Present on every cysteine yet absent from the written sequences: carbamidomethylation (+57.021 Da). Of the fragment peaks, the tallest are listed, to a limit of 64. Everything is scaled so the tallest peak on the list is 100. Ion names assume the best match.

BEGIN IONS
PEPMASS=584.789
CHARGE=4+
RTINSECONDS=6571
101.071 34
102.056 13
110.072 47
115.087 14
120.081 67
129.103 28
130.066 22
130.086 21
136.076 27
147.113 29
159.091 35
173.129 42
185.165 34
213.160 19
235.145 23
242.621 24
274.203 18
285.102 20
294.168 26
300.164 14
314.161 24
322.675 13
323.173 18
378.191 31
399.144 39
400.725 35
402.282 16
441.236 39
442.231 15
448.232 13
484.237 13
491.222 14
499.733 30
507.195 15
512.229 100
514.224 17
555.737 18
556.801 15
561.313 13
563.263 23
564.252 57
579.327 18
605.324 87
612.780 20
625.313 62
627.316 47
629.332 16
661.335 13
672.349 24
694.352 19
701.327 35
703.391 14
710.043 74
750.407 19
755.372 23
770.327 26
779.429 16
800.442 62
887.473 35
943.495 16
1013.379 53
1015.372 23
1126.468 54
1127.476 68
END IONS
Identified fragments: immonium Q at 101.071, immonium E at 102.056, immonium H at 110.072, immonium F at 120.081, y1-H2O at 129.103, y1-NH3 at 130.086, y1 at 147.113, immonium W at 159.091, b2 at 294.168, b4 2+ at 314.161, int PPQ at 323.173, b5 2+ at 378.191, y6 2+ at 400.725, y3 at 402.282, b3 at 441.236, b7-NH3 2+ at 491.222, b7 2+ at 499.733, b8-NH3 2+ at 555.737, y9 2+ at 556.801, b8 2+ at 564.252, y10 2+ at 605.324, b9 2+ at 612.780, b4 at 627.316, y11-NH3 2+ at 661.335, y5 at 703.391, b5 at 755.372, y6 at 800.442, y7 at 887.473
Best candidate: RHFWQQDEPPQSPWDRVK [99%]
Calculated mass: 2335.1246 Da
Matched intensity: 46%
Bonds covered: 12 of 17
Source protein: Apolipoprotein A-I (APOA1, P02647)
Protein's organism: Homo sapiens
Neutral mass: 2335.127 Da
Residues whose order the peaks leave open: R1-H2, Q6-D7, P10-Q11, W14-D15, R16-V17

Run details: This sample is of Homo sapiens origin. Sample conditions: method: Q Exactive, LC-MS/MS. Ion dissociation was performed by HCD.